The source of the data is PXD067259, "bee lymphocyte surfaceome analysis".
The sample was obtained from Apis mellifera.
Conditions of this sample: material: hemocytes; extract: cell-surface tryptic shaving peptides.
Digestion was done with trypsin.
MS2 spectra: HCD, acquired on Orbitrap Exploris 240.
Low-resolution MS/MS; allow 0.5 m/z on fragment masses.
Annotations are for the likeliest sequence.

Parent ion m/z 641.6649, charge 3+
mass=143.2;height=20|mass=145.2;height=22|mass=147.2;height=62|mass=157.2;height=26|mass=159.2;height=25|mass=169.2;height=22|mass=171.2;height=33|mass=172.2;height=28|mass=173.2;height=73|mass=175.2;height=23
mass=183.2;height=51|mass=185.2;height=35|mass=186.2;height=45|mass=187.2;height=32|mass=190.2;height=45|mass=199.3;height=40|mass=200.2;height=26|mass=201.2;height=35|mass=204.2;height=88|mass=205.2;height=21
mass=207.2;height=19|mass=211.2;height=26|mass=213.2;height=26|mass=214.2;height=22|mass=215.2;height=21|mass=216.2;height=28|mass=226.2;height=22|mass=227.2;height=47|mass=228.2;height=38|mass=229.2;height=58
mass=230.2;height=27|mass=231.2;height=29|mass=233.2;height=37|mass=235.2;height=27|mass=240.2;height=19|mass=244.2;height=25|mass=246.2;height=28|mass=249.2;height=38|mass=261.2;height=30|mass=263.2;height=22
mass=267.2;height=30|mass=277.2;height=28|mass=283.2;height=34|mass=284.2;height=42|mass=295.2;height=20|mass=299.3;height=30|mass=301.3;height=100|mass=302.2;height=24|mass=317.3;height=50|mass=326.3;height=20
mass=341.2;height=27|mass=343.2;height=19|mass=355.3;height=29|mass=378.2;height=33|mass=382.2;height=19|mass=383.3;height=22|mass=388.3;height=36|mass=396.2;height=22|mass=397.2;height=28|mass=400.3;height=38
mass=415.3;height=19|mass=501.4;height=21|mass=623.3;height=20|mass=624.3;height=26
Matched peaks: 145.2 is a2; 147.2 is y1; 173.2 is b2; 186.2 is y2-18; 204.2 is y2; 299.3 is y3-18; 301.3 is b3; 317.3 is y3; 382.2 is b4-18; 383.3 is b4-17; 388.3 is y4; 400.3 is b4; 501.4 is y5
Likeliest peptide: DGQVVEQGTHEELLALGK, strong, 90%
PTMs: none
Chemical formula: C82H135N23O30
Precursor error: -0.9 ppm
Share of listed intensity explained: 29%
Protein match: ABC-type xenobiotic transporter (551167, A0A7M7GX13)
Protein positions: 668-685
Species: Apis mellifera
Measured neutral mass: 1921.973 Da
Stretches of unproven order: D1-G2, V5-L13